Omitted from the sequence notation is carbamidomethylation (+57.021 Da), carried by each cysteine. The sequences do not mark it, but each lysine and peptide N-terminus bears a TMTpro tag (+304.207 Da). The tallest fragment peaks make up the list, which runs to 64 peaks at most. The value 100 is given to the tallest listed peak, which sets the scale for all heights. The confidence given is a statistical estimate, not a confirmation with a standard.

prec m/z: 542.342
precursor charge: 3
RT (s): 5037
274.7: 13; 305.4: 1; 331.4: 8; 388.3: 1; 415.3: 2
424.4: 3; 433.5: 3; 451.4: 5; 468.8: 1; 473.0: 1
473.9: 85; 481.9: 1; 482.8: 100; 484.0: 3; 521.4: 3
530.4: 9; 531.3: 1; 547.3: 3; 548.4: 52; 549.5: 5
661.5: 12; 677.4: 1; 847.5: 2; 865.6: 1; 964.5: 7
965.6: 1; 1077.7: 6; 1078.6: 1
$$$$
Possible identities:
1. GTTITSVLPK, 90%
2. IENVTTVLK, 5%
More than one sequence is compatible with the scan.
Chemical formula: C61[13C]14H131N13[15N]4O21
Calculated mass: 1624.0057 Da
Matched intensity: 94%
Backbone bonds with an ion: 5 of 9
Neutral mass: 1624.004 Da
Residues the ladder does not order: G1-I4, T5-S6
Fragment annotation for the first candidate: b7^2 at 482.8, b7-H2O^2 at 473.9, y2 at 548.4, y2^2 at 274.7, y3 at 661.5, y2-H2O or b8-H2O^2 at 530.4, y3^2 at 331.4, b7 at 964.5, b8 at 1077.7, y2 M+1 at 549.5, y1 at 451.4, b3-NH3 at 547.3, y5-H2O^2 at 415.3, b4 at 677.4, b6 at 865.6, b7 M+1 at 965.6, b8 M+1 at 1078.6

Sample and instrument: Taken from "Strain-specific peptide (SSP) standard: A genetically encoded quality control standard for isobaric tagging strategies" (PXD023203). The sample originates from Mus musculus. The protease used was trypsin. MS2 spectra: CID, acquired on Orbitrap Eclipse. MS2 resolution: low (0.5 m/z tolerance).